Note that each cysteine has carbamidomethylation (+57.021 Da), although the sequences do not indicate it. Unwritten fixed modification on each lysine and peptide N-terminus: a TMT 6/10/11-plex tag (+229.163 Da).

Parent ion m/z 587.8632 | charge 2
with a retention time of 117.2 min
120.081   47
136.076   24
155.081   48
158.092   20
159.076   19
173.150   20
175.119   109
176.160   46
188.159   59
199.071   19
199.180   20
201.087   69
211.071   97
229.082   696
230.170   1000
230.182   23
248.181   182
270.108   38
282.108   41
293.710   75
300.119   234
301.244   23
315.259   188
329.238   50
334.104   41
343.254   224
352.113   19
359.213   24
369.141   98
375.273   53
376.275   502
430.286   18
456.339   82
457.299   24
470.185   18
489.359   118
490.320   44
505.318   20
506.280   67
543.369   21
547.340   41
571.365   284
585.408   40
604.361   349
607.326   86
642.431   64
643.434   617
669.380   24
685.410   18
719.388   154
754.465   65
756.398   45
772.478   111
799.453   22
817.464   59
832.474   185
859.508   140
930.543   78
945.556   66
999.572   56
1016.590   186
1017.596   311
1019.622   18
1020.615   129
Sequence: LLDGGNK
Estimated probability: 0.95
Precursor error: -0.4 ppm; Bond coverage: 6 of 6; Stretches of unproven order: none
Ion assignments: y1 = 376.275, y2 = 490.320, y3 = 547.340, y4 = 604.361, y5 = 719.388, y6 = 832.474, b1 = 343.254, b2 = 456.339, b3 = 571.365, b5 = 685.410, b6 = 799.453, a1 = 315.259, a3 = 543.369, whole tag = 230.170

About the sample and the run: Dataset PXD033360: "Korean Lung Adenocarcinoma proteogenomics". The material is from Homo sapiens. Conditions of this sample: material: lung tissue; clinical group: never-smoker lung adenocarcinoma without EGFR or ALK alteration; extract: tryptic peptides, high-pH reversed-phase fraction, global proteome; fraction: 8. The protein sample was treated with trypsin for digestion. Note that the data were acquired on Q Exactive with HCD fragmentation.